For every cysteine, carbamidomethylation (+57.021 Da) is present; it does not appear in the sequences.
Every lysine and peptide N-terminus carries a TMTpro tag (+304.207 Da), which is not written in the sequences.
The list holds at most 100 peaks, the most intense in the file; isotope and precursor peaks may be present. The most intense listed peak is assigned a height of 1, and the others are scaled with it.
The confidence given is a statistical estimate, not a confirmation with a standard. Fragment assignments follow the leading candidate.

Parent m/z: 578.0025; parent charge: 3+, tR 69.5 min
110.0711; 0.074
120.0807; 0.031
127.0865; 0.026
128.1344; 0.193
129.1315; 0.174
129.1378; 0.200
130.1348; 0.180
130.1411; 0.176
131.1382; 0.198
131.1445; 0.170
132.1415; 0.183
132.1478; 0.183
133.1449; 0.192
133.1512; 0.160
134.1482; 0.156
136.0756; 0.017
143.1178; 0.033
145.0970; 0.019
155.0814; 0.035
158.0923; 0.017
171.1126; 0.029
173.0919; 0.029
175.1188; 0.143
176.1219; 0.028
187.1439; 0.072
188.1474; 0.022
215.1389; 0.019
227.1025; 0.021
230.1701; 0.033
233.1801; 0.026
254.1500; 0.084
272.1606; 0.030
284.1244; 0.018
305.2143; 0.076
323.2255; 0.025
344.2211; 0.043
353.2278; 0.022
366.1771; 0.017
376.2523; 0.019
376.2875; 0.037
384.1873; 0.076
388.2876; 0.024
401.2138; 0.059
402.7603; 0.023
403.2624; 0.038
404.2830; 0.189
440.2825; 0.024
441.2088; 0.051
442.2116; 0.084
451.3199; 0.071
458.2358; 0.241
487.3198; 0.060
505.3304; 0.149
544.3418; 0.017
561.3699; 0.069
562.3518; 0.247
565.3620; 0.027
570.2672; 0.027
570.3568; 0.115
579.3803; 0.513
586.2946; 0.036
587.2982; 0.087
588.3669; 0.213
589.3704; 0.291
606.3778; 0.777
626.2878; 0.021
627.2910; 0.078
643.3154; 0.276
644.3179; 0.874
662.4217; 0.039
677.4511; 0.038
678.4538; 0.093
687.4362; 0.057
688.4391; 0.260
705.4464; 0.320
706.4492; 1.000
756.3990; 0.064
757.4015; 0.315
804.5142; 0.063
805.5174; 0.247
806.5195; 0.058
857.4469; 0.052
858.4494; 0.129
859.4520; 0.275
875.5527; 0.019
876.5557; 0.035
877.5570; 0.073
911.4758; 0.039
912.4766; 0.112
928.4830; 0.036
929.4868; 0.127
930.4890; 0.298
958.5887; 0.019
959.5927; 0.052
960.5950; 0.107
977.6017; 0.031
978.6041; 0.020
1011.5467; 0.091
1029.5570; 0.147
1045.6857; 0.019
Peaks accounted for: 128.1344 = tag reporter; 129.1315 = tag reporter; 129.1378 = tag reporter; 130.1348 = tag reporter; 130.1411 = tag reporter; 131.1382 = tag reporter; 131.1445 = tag reporter; 132.1415 = tag reporter; 132.1478 = tag reporter; 133.1449 = tag reporter; 133.1512 = tag reporter; 134.1482 = tag reporter; 158.0923 = y1-NH3; 175.1188 = y1; 176.1219 = y1+i; 254.1500 = int. VAT-H2O; 272.1606 = int. VAT; 284.1244 = int. GPE; 305.2143 = intact tag; 376.2875 = a1; 384.1873 = y3-NH3; 401.2138 = y3; 404.2830 = b1; 441.2088 = y4-NH3; 458.2358 = y4; 487.3198 = b2-H2O; 505.3304 = b2; 586.2946 = y5; 588.3669 = b3-H2O; 606.3778 = b3; 626.2878 = y6-NH3; 643.3154 = y6; 677.4511 = a4; 687.4362 = b4-H2O; 705.4464 = b4; 756.3990 = y7; 804.5142 = b5; 857.4469 = y8; 875.5527 = b6; 928.4830 = y9; 958.5887 = b7-H2O
Proposed peptides: {"VTTVVATLGQGPER": "99%"}
PTMs: only the fixed ones | Monoisotopic mass: 1730.9851 Da | Mass error: +0.3 ppm | Matched intensity: 44% | Cleavages seen: 12 of 13 | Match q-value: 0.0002 | Source protein: Glycogen synthase kinase-3 alpha (Gsk3a, P18265) | Position in protein: 100-113 | Measured neutral mass: 1730.986 Da | Order not shown by the fragments: P12-E13

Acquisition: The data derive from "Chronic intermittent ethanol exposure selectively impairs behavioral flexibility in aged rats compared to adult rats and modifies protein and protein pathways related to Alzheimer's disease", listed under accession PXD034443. Derived from Rattus norvegicus. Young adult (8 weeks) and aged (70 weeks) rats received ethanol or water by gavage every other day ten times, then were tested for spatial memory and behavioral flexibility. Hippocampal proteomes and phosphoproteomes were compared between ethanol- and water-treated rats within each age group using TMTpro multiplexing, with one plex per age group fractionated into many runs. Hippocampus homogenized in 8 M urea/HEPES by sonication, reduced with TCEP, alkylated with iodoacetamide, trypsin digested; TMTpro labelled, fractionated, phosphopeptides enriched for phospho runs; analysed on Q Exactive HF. Conditions of this sample: material: hippocampus; time: aged (70 weeks old at start); tmt mix: ethanol gavage and water gavage rats; fraction: 10. enzyme=trypsin. The instrument used was Q Exactive HF.